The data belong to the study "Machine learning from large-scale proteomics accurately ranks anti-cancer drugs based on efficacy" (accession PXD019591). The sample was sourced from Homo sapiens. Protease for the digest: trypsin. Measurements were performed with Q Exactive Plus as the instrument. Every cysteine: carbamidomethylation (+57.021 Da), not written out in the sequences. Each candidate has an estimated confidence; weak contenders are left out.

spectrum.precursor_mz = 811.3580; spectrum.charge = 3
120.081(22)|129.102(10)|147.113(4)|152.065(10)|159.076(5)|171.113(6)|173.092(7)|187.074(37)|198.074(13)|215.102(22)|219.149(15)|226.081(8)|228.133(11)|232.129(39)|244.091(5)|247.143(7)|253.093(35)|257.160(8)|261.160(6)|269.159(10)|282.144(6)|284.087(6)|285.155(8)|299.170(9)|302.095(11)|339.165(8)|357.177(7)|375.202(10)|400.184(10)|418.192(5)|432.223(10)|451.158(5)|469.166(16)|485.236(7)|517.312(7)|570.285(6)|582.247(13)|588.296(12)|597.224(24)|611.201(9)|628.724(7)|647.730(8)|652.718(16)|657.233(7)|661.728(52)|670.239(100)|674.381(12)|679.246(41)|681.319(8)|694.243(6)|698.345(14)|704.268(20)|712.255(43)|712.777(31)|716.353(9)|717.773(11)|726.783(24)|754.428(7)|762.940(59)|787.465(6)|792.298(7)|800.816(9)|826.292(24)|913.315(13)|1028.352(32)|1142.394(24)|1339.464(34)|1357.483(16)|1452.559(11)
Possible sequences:
1. HDSEQDNSDNNTIFVQGLGENV (confidence 99%)
Elemental formula: C99H150N30O42 | Calculated monoisotopic mass: 2431.0524 Da | Explained intensity: 62% | Cleavages seen: 13 of 21 | Source protein: RNA-binding protein FUS (FUS, P35637) | Residues: 275-296 | Taxon: Homo sapiens | Termini: one end was not made by the enzyme
Explained peaks:
mz,ion
120.08,imm(F)
171.11,internal GL
215.10,y2-NH3+
219.15,internal FV-CO
226.08,b4-H2O++
228.13,internal VQ
232.13,y2+
244.09,internal QD
247.14,internal FV
253.09,b2+
261.16,internal IF
285.16,internal VQG
299.17,internal QGL
357.18,internal GLGE
375.20,internal FVQ
400.18,y4-H2O+
418.19,y4+
432.22,internal FVQG
451.16,b4-H2O+
469.17,b4+
570.29,y6-H2O+
588.30,y6+
597.22,b5+
628.72,b11++
670.24,b12-H2O++
679.25,b12++
694.24,b6-H2O+
698.35,y7-H2O+
712.26,b6+
716.35,y7+
726.78,b13-H2O++
800.82,b14-NH3++
826.29,b7+
1028.35,b9+
1142.39,b10+
1339.46,b12-H2O+
1357.48,b12+
1452.56,b13-H2O+